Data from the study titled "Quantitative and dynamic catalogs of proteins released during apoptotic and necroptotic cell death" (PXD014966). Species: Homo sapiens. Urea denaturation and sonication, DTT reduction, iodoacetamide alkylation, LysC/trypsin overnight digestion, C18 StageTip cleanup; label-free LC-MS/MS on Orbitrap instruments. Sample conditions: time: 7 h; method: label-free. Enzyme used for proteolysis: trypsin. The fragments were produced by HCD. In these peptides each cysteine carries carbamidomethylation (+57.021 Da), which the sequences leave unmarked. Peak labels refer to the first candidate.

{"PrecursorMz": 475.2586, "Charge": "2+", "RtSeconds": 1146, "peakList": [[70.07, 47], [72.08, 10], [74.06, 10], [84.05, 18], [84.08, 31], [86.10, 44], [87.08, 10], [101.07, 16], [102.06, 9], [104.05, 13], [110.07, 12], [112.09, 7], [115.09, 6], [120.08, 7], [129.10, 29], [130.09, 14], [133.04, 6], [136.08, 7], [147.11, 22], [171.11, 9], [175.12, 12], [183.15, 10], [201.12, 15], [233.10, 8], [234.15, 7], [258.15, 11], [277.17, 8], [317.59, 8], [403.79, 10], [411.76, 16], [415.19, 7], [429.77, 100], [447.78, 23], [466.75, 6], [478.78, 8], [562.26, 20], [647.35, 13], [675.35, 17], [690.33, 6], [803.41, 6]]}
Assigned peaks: Imm-E-H2O at 84.05; Imm-K-NH3 at 84.08; Imm-L/I at 86.10; Imm-Q at 101.07; Imm-E at 102.06; Imm-R-NH3 at 112.09; Imm-F at 120.08; y1-H2O at 129.10; y1-NH3 at 130.09; y1 at 147.11; y2-NH3 at 258.15; b3 at 415.19; precursor-NH3^2+ at 466.75; b4 at 562.26; y5-NH3 at 647.35; b5 at 675.35; b6 at 803.41
Candidate: REEFIQK
Probability correct: 95%
Formula: C42H68N12O13 | Theoretical neutral mass: 948.5029 Da | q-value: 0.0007 | From protein: Signal recognition particle receptor subunit alpha (SRPRA, P08240) | Protein positions: 214-220 | Species: Homo sapiens | Residues whose order the peaks leave open: R1-E3